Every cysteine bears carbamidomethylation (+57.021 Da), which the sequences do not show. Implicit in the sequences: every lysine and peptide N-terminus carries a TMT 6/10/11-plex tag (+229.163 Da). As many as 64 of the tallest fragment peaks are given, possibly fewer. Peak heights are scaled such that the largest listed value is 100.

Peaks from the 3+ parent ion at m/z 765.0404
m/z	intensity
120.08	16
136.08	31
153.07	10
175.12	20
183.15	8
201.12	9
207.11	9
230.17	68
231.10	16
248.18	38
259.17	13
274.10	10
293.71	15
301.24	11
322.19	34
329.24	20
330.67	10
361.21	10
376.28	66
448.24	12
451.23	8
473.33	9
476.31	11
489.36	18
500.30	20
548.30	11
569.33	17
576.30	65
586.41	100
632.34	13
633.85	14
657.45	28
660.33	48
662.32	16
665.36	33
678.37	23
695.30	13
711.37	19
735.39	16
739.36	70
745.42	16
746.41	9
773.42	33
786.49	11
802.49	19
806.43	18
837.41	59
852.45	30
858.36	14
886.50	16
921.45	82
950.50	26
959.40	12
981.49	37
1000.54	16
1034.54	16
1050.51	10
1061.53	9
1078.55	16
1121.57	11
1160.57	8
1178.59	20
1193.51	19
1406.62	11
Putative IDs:
#1 MSQYLESM(ox)QIGDTIEFR 0.99
Mods: oxidation on M8 | Molecular formula: C96[13C]4H158N23[15N]O33S2 | Mass error: +1.1 ppm | Matched intensity: 40% | Backbone bonds with an ion: 13 of 16 | From protein: NADH-cytochrome b5 reductase 3 (CYB5R3, P00387) | Protein positions: 127-143 | Protein's organism: Homo sapiens
Peak annotations: 120.08 imm. F, 136.08 imm. Y, 175.12 y1, 230.17 cleaved tag, 274.10 int GDT, 322.19 y2, 361.21 b1, 448.24 b2, 451.23 y3, 548.30 a3, 576.30 b3, 665.36 y5, 711.37 a4, 739.36 b4, 837.41 y7, 852.45 b5, 950.50 y8, 981.49 b6, 1050.51 b7-H2O, 1061.53 y9-NH3, 1078.55 y9

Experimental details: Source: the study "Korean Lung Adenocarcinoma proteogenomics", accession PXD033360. The sample analysed here came from Homo sapiens. Protease used: trypsin. Tandem mass spectra were obtained on Q Exactive by means of HCD fragmentation.